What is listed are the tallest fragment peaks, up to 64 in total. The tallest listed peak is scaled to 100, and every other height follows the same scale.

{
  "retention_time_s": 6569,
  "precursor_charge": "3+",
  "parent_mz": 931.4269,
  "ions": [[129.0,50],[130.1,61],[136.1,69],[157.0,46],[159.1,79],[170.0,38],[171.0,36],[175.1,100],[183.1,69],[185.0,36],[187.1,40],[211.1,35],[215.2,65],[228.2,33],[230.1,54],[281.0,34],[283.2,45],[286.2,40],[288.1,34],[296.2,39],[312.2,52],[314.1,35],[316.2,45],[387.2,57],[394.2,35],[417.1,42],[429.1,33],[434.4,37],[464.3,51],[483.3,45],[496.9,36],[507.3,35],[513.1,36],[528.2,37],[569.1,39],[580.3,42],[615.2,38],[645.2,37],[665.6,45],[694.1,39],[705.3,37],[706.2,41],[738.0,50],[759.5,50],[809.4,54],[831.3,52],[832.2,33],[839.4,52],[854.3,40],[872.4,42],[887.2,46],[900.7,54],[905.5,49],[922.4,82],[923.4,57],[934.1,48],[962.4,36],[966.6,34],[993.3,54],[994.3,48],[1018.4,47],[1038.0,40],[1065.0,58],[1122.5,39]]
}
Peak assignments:
129.0: a2
136.1: immonium Y
157.0: b2 or y1-H2O
159.1: immonium W
175.1: y1
228.2: y2-H2O
464.3: y4
809.4: y7
900.7: b16++
922.4: y8
923.4: y8 isotope
993.3: y9
Rank 1: GVYPPC(+57.02)SAFETWFVSAALDDDAFAR
How sure: 90%
Mods: carbamidomethylation on C6
Elemental formula: C128H178N30O39S
Calculated mass: 2791.2588 Da
Intensity explained: 25%
Species: Mycolicibacterium smegmatis
Order not shown by the fragments: G1-A16, A22-A24

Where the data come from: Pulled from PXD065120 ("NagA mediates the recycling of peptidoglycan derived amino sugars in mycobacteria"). The sample comes from Mycolicibacterium smegmatis. The sample: material: whole cells; medium: Middlebrook 7H9; time: mid-exponential phase (OD600 0.8); genotype: nagA deletion mutant. Digestion was done with trypsin. The mass spectrometer was Orbitrap Fusion. Low-resolution MS/MS; allow 0.5 m/z on fragment masses.